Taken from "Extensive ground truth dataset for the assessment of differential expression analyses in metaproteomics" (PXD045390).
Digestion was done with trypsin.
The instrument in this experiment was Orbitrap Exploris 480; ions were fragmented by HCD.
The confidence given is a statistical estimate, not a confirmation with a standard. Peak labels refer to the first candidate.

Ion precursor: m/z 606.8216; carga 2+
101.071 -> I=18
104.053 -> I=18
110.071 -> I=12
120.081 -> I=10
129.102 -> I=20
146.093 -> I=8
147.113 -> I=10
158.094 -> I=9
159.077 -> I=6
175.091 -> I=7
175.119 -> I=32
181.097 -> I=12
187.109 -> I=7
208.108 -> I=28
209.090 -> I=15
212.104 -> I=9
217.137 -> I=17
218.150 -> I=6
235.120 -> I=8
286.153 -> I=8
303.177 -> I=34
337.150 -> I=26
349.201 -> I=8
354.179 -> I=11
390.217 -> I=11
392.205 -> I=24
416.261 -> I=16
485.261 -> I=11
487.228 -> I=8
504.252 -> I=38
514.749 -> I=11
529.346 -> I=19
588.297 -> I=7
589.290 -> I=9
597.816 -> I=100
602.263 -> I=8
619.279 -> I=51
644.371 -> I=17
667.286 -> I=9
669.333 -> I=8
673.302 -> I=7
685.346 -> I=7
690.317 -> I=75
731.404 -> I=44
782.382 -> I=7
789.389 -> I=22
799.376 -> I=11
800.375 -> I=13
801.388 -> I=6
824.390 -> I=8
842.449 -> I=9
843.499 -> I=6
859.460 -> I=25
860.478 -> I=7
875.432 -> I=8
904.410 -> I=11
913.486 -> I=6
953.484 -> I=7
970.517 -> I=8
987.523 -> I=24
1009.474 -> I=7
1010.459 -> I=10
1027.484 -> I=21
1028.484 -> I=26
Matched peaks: 175.12: y1 +R, 303.18: y2 +Q, 416.26: y3 +I, 529.35: y4 +L, 644.37: y5 +D, 731.40: y6 +S, 859.46: y7 +Q, 987.52: y8 +Q, 354.18: b3 +QPQ, 158.09: y1-NH3, 286.15: y2-NH3, 485.26: y8-H2O++, 208.11: b2-H2O, 209.09: b2-NH3, 337.15: b3-NH3, 101.07: a1, 597.82: p-H2O++
Top candidate: QPQQSDLIQR
Match confidence: 99%
Chemical formula: C50H85N17O18; Intensity explained: 41%; Bond coverage: 8 of 9; Neutral mass: 1211.629 Da; Residues the ladder does not order: Q1-P2